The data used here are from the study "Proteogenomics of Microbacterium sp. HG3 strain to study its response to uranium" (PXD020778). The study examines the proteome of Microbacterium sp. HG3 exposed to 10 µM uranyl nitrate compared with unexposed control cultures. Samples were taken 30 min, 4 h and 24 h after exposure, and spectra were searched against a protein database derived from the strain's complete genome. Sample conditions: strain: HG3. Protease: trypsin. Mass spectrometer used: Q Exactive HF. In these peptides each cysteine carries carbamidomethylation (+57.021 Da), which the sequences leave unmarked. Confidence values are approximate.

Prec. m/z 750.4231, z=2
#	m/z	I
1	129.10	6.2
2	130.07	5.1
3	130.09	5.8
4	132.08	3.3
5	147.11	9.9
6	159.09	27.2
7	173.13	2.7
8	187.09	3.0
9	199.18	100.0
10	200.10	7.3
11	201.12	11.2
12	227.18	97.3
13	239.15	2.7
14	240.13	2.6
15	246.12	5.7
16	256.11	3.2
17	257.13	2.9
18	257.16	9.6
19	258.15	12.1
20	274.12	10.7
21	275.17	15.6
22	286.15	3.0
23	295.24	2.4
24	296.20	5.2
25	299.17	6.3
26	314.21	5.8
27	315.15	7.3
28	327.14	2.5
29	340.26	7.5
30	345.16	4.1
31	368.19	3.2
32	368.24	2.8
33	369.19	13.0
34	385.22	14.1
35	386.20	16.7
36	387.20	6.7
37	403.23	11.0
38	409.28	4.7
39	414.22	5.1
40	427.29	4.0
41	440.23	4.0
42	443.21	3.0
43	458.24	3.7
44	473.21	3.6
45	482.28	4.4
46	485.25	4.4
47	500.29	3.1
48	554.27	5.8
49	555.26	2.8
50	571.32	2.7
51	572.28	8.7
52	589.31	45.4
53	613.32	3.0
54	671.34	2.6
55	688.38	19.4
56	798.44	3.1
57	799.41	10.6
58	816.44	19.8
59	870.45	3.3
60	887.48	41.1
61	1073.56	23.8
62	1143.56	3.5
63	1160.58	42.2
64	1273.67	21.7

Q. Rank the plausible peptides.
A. LLLSWAQVWQQK [confident, 99%]

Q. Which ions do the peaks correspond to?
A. y1 +K at 147.11, y2 +Q at 275.17, y3 +Q at 403.23, y4 +W at 589.31, y5 +V at 688.38, y6 +Q at 816.44, y7 +A at 887.48, y8 +W at 1073.56, y9 +S at 1160.58, y10 +L at 1273.67, b2 +LL at 227.18, b3 +L at 340.26, b4 +S at 427.29, y1-H2O at 129.10, y1-NH3 at 130.09, y2-H2O at 257.16, y2-NH3 at 258.15, y3-H2O at 385.22, y3-NH3 at 386.20, y4-NH3 at 572.28, y6-NH3 at 799.41, y7-NH3 at 870.45, y9-NH3 at 1143.56, b4-H2O at 409.28, a2 at 199.18, int(LS-CO) at 173.13, int(AQ) at 200.10, int(LS) at 201.12, int(SW-CO) at 246.12, int(SW-H2O) at 256.11, int(QQ) at 257.13, int(SW) at 274.12, int(VW) at 286.15, int(LLS-H2O) at 296.20, int(AQV) at 299.17, int(LLS) at 314.21, int(WQ) at 315.15, int(SWA-H2O) at 327.14, int(SWA) at 345.16, int(LSW-H2O) at 369.19, int(LSW) at 387.20, int(QVW) at 414.22, int(WQQ) at 443.21, int(LSWA) at 458.24, int(SWAQ) at 473.21, int(WAQV) at 485.25, int(LLSW) at 500.29, imm(W) at 159.09

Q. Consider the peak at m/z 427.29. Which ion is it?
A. The peak at m/z 427.29 is the ion b4, which here means the first 4 residues (LLLS), charge 1+.

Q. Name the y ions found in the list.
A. y1, y2, y3, y4, y5, y6, y7, y8, y9 and y10.

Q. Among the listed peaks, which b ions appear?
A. b2, b3 and b4.

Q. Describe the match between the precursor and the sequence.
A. The mass error is +1.3 ppm, as the calculated m/z is 750.4221.